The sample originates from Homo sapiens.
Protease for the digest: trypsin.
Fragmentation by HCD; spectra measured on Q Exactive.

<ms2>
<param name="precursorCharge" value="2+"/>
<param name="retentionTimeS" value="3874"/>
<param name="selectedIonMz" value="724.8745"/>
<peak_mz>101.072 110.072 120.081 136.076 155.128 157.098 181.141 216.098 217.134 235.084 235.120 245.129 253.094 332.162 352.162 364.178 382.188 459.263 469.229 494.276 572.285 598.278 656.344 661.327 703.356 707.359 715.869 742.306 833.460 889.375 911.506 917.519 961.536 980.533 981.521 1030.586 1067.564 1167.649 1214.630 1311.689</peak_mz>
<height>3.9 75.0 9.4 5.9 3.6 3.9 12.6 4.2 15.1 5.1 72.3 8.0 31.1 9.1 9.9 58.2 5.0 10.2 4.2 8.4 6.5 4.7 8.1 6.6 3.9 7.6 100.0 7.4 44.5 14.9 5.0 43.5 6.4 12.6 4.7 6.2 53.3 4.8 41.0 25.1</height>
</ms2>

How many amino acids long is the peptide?
12 residues long.

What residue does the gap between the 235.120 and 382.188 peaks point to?
Peak-to-peak difference 147.068; matches phenylalanine (F), residue mass 147.068.

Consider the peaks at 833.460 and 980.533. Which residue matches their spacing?
The distance between the peaks is 147.073, which fits the residue mass of phenylalanine (F), 147.068.

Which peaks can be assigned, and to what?
ion	m/z
immonium Q	101.072
immonium H	110.072
immonium F	120.081
y1	181.141
PF-CO internal	217.134
b2	235.120
PF internal	245.129
PFS internal	332.162
b3-H2O	364.178
b3	382.188
b8-H2O 2+	469.229
y4	494.276
b5-H2O	598.278
y11 2+	656.344
precursor-H2O 2+	715.869
y7	833.460
y8	980.533
y9	1067.564
y10	1214.630
y11	1311.689

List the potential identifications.
HPFSFPLENQAR(+6.02)
Estimated confidence: 99%

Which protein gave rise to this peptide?
Myb-binding protein 1A (MYBBP1A, Q9BQG0), residues 499 to 510.

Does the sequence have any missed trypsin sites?
Missed sites: 0.

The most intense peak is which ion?
For m/z 715.869, the assignment is precursor-H2O 2+: the whole peptide after loss of water.

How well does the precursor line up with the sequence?
m/z calculated: 724.8725. Resulting error: +2.8 ppm.